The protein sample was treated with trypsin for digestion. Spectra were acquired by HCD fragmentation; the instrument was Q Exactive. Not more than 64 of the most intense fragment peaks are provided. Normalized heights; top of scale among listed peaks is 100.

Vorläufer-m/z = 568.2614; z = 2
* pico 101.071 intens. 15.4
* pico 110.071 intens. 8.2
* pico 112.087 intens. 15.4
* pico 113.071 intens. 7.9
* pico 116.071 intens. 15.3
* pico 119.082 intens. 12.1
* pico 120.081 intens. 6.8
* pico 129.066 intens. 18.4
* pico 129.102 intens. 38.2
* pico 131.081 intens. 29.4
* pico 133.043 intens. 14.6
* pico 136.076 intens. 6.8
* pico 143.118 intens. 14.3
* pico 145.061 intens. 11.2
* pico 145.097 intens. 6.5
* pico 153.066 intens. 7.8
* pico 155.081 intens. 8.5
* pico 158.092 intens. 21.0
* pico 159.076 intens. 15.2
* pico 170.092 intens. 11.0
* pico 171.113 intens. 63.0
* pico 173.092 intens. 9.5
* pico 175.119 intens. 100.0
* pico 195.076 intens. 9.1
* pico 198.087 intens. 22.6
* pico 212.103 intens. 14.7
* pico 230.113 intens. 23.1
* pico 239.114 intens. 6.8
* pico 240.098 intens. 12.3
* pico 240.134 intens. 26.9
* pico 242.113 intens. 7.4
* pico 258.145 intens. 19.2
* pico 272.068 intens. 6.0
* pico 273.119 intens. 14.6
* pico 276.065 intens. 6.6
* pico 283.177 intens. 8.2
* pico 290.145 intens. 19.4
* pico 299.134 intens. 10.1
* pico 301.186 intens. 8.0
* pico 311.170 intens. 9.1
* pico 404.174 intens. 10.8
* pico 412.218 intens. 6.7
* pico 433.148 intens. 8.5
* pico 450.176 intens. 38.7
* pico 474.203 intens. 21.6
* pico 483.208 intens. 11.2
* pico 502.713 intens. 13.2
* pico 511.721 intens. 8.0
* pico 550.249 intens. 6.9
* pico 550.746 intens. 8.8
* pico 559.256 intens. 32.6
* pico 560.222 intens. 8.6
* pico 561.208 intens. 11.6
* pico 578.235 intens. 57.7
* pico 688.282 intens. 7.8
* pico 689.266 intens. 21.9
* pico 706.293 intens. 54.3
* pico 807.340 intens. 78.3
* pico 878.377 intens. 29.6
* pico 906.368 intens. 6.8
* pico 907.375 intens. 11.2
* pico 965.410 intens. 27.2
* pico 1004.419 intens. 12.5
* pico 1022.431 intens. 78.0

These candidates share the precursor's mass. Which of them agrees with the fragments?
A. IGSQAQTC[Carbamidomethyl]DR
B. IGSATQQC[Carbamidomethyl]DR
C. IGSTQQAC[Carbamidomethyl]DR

B, i.e. IGSATQQC[Carbamidomethyl]DR.

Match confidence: secure, 99%
What each peak is: y1 = 175.119 | y6 = 807.340 | y9 = 1022.431 | b2 = 171.113 | y4 = 578.235 | y5 = 706.293 | y3 = 450.176 | precursor-H2O(2+) = 559.256 | y7 = 878.377 | int(SA-CO) = 131.081 | y8 = 965.410 | b3-H2O = 240.134 | int(TQ) = 230.113 | y5-NH3 = 689.266 | y8-H2O(2+) = 474.203 | y1-NH3 = 158.092 | y2 = 290.145 | b3 = 258.145 | imm. Q = 101.071 | imm. R-NH3 = 112.087 | int(SA) = 159.076 | int(TQ-H2O) = 212.103 | imm. C(cam) = 133.043 | y2-NH3 = 273.119 | a2 = 143.118 | y9-H2O(2+) = 502.713 | y9-H2O = 1004.419 | y4-NH3 = 561.208 | y8(2+) = 483.208 | int(GS) = 145.061 | y6(2+) = 404.174 | int(AT) = 173.092 | b4-H2O = 311.170 | y4-H2O = 560.222 | int(AT-H2O) = 155.081 | y3-NH3 = 433.148 | y9(2+) = 511.721 | y5-H2O = 688.282 | b5-H2O = 412.218 | int(C[Carbamidomethyl]D) = 276.065 | int(AT-CO) = 145.097